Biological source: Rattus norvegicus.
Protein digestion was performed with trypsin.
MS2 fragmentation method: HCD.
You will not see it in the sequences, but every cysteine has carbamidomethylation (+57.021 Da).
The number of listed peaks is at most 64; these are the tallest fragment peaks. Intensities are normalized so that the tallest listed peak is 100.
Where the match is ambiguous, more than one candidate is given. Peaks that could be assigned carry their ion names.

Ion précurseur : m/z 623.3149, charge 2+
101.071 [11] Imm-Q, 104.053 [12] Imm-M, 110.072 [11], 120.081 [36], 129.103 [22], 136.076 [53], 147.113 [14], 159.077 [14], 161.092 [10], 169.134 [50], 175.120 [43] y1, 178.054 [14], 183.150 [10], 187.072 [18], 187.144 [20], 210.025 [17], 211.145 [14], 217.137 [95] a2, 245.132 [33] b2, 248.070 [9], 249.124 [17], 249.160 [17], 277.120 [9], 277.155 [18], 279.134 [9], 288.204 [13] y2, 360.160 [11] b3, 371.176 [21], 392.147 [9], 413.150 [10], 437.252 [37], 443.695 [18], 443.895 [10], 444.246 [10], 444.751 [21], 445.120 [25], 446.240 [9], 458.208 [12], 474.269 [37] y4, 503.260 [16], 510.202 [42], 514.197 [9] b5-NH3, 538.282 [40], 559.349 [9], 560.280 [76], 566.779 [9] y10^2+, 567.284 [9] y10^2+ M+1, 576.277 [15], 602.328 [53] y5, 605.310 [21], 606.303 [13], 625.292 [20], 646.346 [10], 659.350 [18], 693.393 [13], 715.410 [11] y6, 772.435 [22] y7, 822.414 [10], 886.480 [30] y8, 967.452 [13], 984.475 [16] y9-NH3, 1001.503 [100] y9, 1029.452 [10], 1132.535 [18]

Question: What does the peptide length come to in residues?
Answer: 11 residues long.

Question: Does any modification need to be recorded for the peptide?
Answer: No.

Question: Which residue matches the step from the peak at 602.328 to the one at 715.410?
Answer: The distance between the peaks is 113.082, which fits the residue mass of leucine or isoleucine (L/I), 113.084.

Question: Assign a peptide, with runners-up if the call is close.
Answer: IMDNGIQGELR
Confidence in the match: 0.99
Could also be: nothing close

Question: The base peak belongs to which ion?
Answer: m/z 1001.503 represents y9, namely the last 9 residues (DNGIQGELR), charge 1+.

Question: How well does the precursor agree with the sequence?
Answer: The calculated m/z equals 623.3164; accordingly, the error equals -2.5 ppm.